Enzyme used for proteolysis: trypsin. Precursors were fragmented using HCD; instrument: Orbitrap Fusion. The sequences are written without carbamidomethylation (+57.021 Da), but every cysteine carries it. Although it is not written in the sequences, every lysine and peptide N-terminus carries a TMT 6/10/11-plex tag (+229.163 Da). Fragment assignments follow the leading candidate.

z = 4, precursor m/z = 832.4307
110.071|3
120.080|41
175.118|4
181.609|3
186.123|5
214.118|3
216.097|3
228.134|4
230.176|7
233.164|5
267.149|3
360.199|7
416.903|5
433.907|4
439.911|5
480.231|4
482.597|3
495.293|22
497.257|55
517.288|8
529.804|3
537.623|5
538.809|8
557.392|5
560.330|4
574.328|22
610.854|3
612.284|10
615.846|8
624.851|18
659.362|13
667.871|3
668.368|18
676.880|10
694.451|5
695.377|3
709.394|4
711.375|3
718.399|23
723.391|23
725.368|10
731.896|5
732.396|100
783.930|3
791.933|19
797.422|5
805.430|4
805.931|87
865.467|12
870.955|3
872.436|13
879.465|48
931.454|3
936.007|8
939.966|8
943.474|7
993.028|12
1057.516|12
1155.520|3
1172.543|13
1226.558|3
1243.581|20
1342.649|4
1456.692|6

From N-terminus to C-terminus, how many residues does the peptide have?
Peptide length = 26 residues.

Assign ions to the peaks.
175.118 [y1 +R], 360.199 [y3 +GQ], 497.257 [y4 +H], 612.284 [y5 +D], 725.368 [y6 +L], 872.436 [y7 +F], 943.474 [y8 +A], 1057.516 [y9 +N], 1172.543 [y10 +D], 1243.581 [y11 +A], 1342.649 [y12 +V], 1456.692 [y13 +N], 517.288 [b3 +TAD], 495.293 [b5++ +KD], 538.809 [b6++ +S], 574.328 [b7++ +A], 624.851 [b8++ +T], 668.368 [b9++ +S], 732.396 [b10++ +Q], 805.931 [b11++ +F], 879.465 [b12++ +F], 936.007 [b13++ +I], 993.028 [b14++ +N], 480.231 [y4-NH3], 1155.520 [y10-NH3], 1226.558 [y11-NH3], 529.804 [b6-H2O++], 615.846 [b8-H2O++], 659.362 [b9-H2O++], 723.391 [b10-H2O++], 797.422 [b11-NH3++], 870.955 [b12-NH3++], 186.123 [internal NV-CO], 214.118 [internal NV], 216.097 [internal SQ], 228.134 [internal IN], 110.071 [imm. H], 120.080 [imm. F]

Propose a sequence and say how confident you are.
#1 TADKDSATSQFFINVADNAFLDHGQR | very high

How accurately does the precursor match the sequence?
Error +6.1 ppm vs. calculated m/z 832.4256.